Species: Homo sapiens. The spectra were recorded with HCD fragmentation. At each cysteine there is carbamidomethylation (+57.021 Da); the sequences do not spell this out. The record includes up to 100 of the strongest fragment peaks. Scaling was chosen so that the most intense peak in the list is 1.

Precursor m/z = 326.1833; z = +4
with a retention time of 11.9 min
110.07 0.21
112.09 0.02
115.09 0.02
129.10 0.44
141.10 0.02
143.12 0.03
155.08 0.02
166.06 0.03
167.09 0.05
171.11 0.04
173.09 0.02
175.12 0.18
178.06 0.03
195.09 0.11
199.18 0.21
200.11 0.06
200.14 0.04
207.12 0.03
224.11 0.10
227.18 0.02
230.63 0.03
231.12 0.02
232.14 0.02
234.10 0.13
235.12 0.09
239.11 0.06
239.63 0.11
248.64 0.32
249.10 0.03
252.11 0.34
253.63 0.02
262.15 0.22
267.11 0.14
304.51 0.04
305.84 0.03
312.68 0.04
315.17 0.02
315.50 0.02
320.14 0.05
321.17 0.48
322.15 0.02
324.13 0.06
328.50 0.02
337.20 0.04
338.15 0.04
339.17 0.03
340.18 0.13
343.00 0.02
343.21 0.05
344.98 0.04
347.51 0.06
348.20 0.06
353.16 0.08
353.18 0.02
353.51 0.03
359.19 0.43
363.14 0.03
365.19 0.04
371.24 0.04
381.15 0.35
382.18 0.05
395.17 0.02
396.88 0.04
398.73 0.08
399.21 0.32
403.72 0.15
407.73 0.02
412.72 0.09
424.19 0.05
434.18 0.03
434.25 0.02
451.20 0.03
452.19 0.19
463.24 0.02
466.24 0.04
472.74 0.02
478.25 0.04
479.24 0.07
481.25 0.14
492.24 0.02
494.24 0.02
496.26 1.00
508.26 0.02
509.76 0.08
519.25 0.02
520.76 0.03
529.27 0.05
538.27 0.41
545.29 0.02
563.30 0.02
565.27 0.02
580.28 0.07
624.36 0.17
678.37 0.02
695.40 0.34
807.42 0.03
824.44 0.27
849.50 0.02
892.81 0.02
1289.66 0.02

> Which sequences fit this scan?
* IIGGHEAKPHSR (0.99)

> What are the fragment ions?
110.07 imm(H), 112.09 imm(R-17), 143.12 internal-IG-28, 167.09 internal-GH-28, 171.11 internal-IG, 175.12 y1, 195.09 internal-GH, 199.18 a2, 200.11 y3^2, 200.14 internal-AK, 207.12 internal-PH-28, 227.18 b2, 235.12 internal-PH, 239.11 internal-HE-28, 239.63 y4-18^2, 248.64 y4^2, 249.10 internal-HE-18, 252.11 internal-GGH, 262.15 y2, 267.11 internal-HE, 312.68 y5^2, 320.14 internal-HEA-18, 321.17 y8^3, 322.15 internal-PHS, 324.13 internal-GHE, 338.15 internal-HEA, 340.18 y9^3, 348.20 y6^2, 359.19 y10^3, 365.19 internal-IGGH, 381.15 internal-GGHE, 382.18 y3-17, 395.17 internal-GHEA, 396.88 y11^3, 399.21 y3, 403.72 y7-18^2, 412.72 y7^2, 434.25 internal-AKPH, 466.24 internal-HEAK, 472.74 y8-17^2, 478.25 y4-18, 479.24 y4-17, 481.25 y8^2, 496.26 y4, 509.76 y9^2, 529.27 y10-18^2, 538.27 y10^2, 624.36 y5, 695.40 y6, 807.42 y7-17, 824.44 y7

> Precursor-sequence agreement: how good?
We calculate m/z 326.1823, so the error is +3.1 ppm.

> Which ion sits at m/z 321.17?
It is y8^3 at m/z 321.17: the last 8 residues (HEAKPHSR), charge 3+.

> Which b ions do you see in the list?
b2.

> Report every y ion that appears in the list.
y1, y2, y3, y4, y5, y6, y7, y8, y9, y10 and y11.